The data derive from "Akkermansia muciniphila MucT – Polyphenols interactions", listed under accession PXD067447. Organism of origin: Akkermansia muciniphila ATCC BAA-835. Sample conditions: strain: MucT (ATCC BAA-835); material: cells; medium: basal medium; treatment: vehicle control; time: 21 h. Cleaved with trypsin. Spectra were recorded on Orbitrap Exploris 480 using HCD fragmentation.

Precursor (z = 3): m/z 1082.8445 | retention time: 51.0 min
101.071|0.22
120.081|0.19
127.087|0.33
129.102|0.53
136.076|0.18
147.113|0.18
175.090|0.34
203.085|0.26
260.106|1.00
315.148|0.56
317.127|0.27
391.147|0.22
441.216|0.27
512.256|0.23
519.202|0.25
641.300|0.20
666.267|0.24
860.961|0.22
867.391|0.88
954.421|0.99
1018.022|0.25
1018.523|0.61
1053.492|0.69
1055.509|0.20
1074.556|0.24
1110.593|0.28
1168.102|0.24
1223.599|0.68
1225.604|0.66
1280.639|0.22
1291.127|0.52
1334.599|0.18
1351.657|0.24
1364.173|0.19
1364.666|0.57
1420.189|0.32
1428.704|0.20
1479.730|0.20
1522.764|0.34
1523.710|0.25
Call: AMGMQFMDDAIWQ[+0.9840]KLQQGIVSPEEAYMK
Reliability: 80%
Other candidates: other 20%
Peaks accounted for:
101.071: Q immonium
120.081: F immonium
129.102: y1-H2O
136.076: Y immonium
147.113: y1
175.090: a2
203.085: b2
260.106: b3
317.127: internal GMQ
391.147: b4
441.216: y3
512.256: y4
519.202: b5
641.300: y5
666.267: b6
860.961: y15²⁺
867.391: y7
954.421: y8
1018.523: y17²⁺
1053.492: y9
1110.593: y19²⁺
1168.102: y20²⁺
1223.599: y11
1225.604: y21²⁺
1291.127: y22²⁺
1351.657: y12
1364.666: y23²⁺
1420.189: y24-NH3²⁺
1428.704: y24²⁺
1479.730: y13